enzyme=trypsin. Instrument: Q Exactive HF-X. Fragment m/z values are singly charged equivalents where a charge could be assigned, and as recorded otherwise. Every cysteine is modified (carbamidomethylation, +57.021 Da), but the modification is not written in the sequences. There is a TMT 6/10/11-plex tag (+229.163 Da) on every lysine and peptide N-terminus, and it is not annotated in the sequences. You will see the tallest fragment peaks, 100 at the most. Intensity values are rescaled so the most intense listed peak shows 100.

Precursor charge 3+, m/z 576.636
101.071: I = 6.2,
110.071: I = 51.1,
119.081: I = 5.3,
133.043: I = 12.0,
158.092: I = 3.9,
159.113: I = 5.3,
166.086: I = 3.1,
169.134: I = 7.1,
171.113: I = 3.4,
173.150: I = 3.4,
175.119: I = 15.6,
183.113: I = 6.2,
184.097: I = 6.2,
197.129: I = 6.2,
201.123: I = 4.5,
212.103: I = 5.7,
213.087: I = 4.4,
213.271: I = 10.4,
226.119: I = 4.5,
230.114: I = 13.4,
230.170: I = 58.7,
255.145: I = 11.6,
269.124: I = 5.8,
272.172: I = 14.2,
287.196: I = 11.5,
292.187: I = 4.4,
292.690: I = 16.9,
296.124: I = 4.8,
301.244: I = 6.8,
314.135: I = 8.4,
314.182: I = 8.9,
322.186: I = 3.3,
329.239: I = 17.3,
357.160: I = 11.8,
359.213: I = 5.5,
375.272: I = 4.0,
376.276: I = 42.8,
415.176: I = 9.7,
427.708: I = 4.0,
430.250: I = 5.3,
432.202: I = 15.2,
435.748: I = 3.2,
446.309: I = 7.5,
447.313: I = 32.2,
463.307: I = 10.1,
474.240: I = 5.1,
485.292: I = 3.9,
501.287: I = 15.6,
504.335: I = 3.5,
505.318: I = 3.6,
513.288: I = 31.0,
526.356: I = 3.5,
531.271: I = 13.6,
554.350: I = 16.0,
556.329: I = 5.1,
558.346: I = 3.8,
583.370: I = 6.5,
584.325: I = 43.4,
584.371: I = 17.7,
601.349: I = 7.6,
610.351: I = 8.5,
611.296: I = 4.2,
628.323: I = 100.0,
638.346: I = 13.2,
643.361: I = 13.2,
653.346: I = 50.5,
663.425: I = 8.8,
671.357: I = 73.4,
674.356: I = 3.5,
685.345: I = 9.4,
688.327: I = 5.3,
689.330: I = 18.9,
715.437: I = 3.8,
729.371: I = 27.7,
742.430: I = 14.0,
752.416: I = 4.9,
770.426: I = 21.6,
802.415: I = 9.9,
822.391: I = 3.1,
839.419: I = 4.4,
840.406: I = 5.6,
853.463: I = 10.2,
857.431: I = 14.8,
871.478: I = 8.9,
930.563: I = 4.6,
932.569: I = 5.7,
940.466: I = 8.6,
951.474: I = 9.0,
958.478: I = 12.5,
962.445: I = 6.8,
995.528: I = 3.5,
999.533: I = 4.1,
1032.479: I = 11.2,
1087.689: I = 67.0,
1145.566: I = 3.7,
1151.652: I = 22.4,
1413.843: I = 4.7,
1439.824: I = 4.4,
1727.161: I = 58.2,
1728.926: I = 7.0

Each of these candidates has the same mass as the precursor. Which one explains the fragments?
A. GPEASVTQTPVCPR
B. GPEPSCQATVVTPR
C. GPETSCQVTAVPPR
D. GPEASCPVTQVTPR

A, sequence GPEASVTQTPVCPR. b and y ions with a match: 15 for A, 5 for B, 4 for C and 6 for D.

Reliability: 0.99
Fragment annotation: y5 (628.323) | b5 (671.357) | cleaved tag (230.170) | b5-18 (653.346) | b4 (584.325) | b3 (513.288) | y6 (729.371) | b6 (770.426) | y1 (175.119) | y3 (432.202) | y7 (857.431) | y2 (272.172) | a6 (742.430) | y4 (531.271) | a5 (643.361) | y8 (958.478) | imm C(cam) (133.043) | int. PVC (357.160) | y2-17 (255.145) | b1 (287.196) | b7-18 (853.463) | y3-17 (415.176) | b7 (871.478) | y8-18 (940.466) | imm Q (101.071) | y7-17 (840.406) | a4 (556.329) | b6-18 (752.416) | y7-18 (839.419) | y5-17 (611.296) | b8 (999.533) | y1-17 (158.092) | a3 (485.292)